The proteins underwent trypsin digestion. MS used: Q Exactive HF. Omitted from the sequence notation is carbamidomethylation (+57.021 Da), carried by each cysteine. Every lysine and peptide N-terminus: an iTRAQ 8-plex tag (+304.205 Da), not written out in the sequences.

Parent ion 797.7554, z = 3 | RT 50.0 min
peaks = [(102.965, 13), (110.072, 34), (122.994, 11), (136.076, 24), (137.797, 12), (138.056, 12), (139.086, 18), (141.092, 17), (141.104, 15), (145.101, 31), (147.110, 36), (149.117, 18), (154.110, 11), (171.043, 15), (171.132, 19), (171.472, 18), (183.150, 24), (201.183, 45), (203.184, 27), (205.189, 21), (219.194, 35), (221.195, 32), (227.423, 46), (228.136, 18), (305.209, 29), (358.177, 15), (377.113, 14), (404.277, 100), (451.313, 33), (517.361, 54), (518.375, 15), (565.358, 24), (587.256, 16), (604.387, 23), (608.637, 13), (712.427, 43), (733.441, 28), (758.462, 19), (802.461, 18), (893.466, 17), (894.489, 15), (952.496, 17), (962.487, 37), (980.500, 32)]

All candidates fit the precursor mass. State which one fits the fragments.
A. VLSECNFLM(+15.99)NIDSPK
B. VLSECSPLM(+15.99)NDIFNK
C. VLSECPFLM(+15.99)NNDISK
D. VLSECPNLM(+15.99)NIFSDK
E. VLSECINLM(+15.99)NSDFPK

B (VLSECSPLM(+15.99)NDIFNK). Matched b and y ions: 6 for A, 9 for B, 6 for C, 6 for D and 6 for E.

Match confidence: high, 99%
Fragment assignments:
| m/z | ion |
|---|---|
| 451.313 | y(1) |
| 565.358 | y(2) |
| 712.427 | y(3) |
| 404.277 | b(1) |
| 517.361 | b(2) |
| 604.387 | b(3) |
| 733.441 | b(4) |
| 893.466 | b(5) |
| 980.500 | b(6) |
| 962.487 | b(6)-H2O |
| 952.496 | a(6) |
| 358.177 | PLM(+15.99) internal |
| 377.113 | SEC internal |
| 305.209 | whole tag |